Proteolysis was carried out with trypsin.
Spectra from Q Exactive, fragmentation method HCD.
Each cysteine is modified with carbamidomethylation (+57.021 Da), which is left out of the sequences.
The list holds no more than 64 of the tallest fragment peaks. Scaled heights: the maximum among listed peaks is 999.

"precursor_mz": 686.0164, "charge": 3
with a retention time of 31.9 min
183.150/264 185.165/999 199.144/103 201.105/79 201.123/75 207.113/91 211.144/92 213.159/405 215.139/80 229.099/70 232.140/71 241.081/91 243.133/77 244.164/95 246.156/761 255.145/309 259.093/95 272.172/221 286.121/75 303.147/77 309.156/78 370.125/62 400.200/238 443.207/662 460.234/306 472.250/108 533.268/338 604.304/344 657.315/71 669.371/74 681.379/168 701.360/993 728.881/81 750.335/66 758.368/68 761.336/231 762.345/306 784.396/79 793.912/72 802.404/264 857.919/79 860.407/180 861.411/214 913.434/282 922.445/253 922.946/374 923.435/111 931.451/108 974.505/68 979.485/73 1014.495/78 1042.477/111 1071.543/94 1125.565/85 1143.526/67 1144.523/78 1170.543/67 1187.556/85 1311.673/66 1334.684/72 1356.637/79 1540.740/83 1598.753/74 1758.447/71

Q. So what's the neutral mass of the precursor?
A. Neutral mass = 3 × (m/z − 1.00728) = 2055.027 Da.

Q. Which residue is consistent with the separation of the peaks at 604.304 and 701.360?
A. The gap comes to 97.056. The residue that fits is proline (P), residue mass 97.053.

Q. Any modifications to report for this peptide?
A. None.

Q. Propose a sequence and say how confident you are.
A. VLEEELRQQETPASAEAR, probability 0.99

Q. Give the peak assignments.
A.
ion	m/z
y2	246.156
y5	533.268
y6	604.304
y7	701.360
y8	802.404
y9	931.451
y11	1187.556
y13 2+	728.881
y15 2+	857.919
y16 2+	922.445
b2	213.159
y8-H2O	784.396
y9-H2O	913.434
y10-NH3	1042.477
y11-NH3	1170.543
a2	185.165
internal-LE-CO	215.139
internal-EE-H2O	241.081
internal-LE	243.133
internal-EE	259.093
y16 2+ isotope	922.946

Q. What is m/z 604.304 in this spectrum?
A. m/z 604.304 is assigned as y6, that is, the last 6 residues (ASAEAR), charge 1+.